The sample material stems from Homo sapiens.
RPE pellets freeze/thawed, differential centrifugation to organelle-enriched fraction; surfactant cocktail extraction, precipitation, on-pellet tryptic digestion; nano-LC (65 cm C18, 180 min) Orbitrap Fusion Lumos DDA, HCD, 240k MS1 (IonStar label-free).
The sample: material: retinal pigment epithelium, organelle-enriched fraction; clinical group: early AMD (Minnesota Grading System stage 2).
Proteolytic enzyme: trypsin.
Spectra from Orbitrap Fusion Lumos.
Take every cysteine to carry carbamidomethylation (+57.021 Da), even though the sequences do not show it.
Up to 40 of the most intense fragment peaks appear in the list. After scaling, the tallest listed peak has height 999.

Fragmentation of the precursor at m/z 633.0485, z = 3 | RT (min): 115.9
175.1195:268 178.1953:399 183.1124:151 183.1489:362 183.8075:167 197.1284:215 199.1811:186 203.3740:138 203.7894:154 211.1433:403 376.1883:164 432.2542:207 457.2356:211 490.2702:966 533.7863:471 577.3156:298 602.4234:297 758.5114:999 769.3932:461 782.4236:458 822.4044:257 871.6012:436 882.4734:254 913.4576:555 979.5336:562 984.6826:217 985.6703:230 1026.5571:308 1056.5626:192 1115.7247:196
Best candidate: SCKPIPVMLLGVTLLKK [highly likely, 90%]
Mods: only the fixed ones | Theoretical neutral mass: 1896.1304 Da | Precursor mass error: -3.6 ppm | Bond coverage: 5 of 16 | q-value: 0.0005 | From protein: Solute carrier family 35 member B1 (SLC35B1, P78383) | Protein's organism: Homo sapiens
Ion assignments: y5 = 602.4234, y7 = 758.5114, y8 = 871.6012, y9 = 984.6826, y10 = 1115.7247, b7 = 782.4236, b8 = 913.4576, b8^2+ = 457.2356, b9 = 1026.5571